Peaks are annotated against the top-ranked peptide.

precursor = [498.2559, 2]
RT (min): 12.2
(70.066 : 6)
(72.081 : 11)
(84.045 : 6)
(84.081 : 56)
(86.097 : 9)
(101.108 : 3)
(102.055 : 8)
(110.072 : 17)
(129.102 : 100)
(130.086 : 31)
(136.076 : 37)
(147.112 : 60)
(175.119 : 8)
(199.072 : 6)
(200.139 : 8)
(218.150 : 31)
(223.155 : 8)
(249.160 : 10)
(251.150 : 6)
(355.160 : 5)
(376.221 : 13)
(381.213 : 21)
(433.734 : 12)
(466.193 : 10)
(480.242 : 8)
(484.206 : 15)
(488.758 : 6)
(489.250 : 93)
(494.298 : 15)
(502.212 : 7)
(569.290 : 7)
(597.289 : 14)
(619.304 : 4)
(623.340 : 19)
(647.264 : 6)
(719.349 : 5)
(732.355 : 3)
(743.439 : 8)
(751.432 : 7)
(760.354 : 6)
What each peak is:
84.045	imm. E-H2O
84.081	imm. K-NH3
86.097	imm. L/I
101.108	imm. K
102.055	a1
129.102	y1-H2O
130.086	y1-NH3
136.076	imm. Y
147.112	y1
200.139	y2-H2O
218.150	y2
355.160	b3-H2O
376.221	y6^2+
381.213	y3
433.734	y7^2+
484.206	b4-H2O
489.250	p-H2O^2+
494.298	y4
502.212	b4
597.289	b5-H2O
623.340	y5
751.432	y6
760.354	b6-H2O
Matches:
  EDKEIYAK | 0.99
Calculated monoisotopic mass: 994.4971 Da | Backbone bonds with an ion: 7 of 7 | From protein: Alanine--tRNA ligase (A0A7M7QGL2) | Location: 663-670 | Taxon: Nasonia vitripennis

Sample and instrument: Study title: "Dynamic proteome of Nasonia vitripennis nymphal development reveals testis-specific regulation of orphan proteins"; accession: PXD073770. This sample is of Nasonia vitripennis origin. enzyme=trypsin. Data were collected on Q Exactive HF.